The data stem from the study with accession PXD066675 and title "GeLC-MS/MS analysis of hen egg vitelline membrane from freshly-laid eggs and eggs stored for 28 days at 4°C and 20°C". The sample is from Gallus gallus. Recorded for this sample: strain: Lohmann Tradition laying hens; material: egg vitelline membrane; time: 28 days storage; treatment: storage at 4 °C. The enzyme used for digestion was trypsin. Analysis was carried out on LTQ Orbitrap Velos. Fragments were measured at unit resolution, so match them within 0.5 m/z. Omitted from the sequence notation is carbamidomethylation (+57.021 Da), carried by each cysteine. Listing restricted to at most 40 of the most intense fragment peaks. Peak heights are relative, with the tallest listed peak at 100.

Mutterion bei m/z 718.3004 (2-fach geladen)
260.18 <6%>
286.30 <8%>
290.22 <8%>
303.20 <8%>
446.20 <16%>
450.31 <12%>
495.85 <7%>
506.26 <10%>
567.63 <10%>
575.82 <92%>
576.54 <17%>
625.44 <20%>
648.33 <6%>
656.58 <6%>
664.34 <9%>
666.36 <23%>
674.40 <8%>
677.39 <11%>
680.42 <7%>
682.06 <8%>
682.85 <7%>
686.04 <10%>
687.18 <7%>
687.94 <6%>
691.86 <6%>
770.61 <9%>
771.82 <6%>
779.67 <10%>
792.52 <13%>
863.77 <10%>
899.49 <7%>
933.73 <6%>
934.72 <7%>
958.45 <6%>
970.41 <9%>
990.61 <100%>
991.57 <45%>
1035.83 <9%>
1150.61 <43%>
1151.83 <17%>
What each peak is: b3 286.30 | y2 290.22 | b4 446.20 | y8++ 495.85 | y4 506.26 | y9++ 575.82 | y10++ 625.44 | y5-H2O 648.33 | y5 666.36 | b7 770.61 | y6 779.67 | y8 990.61 | y8 13C 991.57 | y9 1150.61
Peptide: DAVCPNLCTDDR
How sure: almost certain, 99%
Mods: only the fixed ones; Calculated monoisotopic mass: 1434.5868 Da; Error: -0.4 ppm; Cleavages seen: 7 of 11; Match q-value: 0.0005; Taxon: Gallus gallus; Neutral mass: 1434.586 Da; Stretches of unproven order: D1-A2, P5-N6, T9-D10, D11-R12